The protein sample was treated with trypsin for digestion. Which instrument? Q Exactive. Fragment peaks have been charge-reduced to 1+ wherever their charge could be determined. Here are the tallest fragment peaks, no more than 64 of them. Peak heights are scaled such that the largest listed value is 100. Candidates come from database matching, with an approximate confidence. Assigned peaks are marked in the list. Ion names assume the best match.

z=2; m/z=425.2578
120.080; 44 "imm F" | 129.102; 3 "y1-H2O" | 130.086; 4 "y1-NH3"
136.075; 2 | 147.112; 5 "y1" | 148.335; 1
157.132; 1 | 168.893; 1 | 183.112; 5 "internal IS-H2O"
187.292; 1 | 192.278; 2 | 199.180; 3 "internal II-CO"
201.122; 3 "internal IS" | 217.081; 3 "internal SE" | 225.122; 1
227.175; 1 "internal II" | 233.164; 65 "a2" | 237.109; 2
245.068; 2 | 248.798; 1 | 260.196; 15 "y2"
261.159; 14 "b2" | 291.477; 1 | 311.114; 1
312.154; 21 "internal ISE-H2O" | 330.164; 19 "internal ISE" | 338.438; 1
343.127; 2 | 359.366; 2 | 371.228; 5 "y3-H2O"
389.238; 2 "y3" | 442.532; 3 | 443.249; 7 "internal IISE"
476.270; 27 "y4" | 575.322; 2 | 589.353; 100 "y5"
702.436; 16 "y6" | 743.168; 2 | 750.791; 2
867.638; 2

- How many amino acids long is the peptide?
  7 residues.

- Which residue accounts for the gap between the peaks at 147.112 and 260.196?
  Observed difference: 113.084. Matching residue: leucine or isoleucine (L/I). Residue mass: 113.084.

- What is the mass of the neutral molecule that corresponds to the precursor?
  848.501 Da, calculated as (m/z − 1.00728) × 2.

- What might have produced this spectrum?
  FIISEIK (99%)

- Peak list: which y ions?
  y1, y2, y3, y4, y5 and y6.

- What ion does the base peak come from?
  The annotation at m/z 589.353 is y5, which stands for the last 5 residues (ISEIK), charge 1+.

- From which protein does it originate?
  ERBB-3 BINDING PROTEIN 1 (EBP1, Q96327), residues 262 to 268.

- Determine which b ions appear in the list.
  b2.